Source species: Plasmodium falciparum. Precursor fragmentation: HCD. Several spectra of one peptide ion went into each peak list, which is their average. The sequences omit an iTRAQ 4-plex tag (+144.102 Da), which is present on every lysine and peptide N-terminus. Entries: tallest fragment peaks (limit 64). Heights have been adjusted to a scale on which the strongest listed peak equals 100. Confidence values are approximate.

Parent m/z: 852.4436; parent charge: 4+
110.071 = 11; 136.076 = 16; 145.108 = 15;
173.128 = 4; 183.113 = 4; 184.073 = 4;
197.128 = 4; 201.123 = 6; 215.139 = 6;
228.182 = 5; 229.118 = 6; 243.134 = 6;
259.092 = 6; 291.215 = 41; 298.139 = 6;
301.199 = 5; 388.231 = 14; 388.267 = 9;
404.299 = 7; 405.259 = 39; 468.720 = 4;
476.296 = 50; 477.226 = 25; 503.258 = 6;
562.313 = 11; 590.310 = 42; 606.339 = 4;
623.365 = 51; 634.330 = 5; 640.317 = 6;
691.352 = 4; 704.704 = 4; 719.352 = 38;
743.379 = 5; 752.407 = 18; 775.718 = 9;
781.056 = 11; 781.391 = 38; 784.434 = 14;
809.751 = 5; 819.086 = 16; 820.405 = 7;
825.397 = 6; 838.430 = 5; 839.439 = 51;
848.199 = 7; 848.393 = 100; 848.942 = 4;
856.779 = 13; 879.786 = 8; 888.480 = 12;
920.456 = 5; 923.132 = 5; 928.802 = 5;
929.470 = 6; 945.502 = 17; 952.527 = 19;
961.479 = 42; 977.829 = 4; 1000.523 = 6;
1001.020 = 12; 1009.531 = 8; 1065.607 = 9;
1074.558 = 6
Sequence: MSNLEEIIDSLQNAHKDDILSEFANK, probability 0.99
Modified residues: only the fixed ones
Chemical formula: C139[13C]9H240N37[15N]3O49S
Monoisotopic mass: 3405.7452 Da
Residues the ladder does not order: M1-N3, D9-L11, A14-H15
Peaks accounted for: immonium H at 110.07, cleaved tag at 145.11, int SL-CO at 173.13, int SL-H2O at 183.11, int SL at 201.12, int LE-CO at 215.14, int ID at 229.12, int LE at 243.13, int EE at 259.09, y1 at 291.22, y2-NH3 at 388.23, y2 at 405.26, y3 at 476.30, b3 at 477.23, int KDD at 503.26, a4 at 562.31, b4 at 590.31, y4-NH3 at 606.34, y4 at 623.37, int HKDD at 640.32, a5 at 691.35, b16+++ at 704.70, b5 at 719.35, y5 at 752.41, b18+++ at 781.39, y11++ at 784.43, b19+++ at 819.09, a6 at 820.41, y6 at 839.44, b6 at 848.39, b20+++ at 856.78, y13++ at 888.48, b15++ at 920.46, b22+++ at 928.80, y14++ at 945.50, y7 at 952.53, b7 at 961.48, b23+++ at 977.83, y15-H2O++ at 1000.52, y15-NH3++ at 1001.02, y15++ at 1009.53, y8 at 1065.61, b8 at 1074.56